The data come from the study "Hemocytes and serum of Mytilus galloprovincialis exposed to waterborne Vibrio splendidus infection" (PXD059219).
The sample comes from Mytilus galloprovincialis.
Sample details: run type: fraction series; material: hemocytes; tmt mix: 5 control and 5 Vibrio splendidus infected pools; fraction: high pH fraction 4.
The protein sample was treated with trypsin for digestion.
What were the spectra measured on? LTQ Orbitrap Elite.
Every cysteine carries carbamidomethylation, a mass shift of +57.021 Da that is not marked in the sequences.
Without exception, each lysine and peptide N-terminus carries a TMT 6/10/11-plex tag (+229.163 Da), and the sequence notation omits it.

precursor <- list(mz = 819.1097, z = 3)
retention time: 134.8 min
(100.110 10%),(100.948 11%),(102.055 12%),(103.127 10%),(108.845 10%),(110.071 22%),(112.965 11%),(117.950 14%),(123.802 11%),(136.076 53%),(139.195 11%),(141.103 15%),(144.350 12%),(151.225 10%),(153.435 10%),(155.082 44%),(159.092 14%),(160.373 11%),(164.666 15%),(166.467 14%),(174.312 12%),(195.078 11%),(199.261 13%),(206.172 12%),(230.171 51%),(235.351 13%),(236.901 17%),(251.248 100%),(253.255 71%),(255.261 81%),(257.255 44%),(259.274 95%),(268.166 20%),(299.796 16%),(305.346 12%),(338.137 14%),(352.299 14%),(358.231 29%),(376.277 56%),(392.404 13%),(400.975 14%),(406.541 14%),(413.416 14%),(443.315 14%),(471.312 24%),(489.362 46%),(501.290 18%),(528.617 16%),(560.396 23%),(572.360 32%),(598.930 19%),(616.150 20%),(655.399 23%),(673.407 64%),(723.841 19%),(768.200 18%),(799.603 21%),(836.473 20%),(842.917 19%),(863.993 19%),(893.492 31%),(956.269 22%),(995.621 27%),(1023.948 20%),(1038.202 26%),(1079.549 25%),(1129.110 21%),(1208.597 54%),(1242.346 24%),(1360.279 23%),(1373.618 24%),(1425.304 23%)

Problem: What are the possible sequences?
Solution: QITTYGEGEPGLEQYAIK (99%)

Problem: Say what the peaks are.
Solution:
ion	m/z
y1	376.277
y2	489.362
y3	560.396
b1	358.231
b2	471.312
b3	572.360
b4	673.407
b5	836.473
b6	893.492
b8	1079.549
b9	1208.597
b4-H2O	655.399
a2	443.315
int PGL	268.166
immonium E	102.055
immonium Y	136.076
intact tag	230.171

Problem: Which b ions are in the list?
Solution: b1, b2, b3, b4, b5, b6, b8 and b9.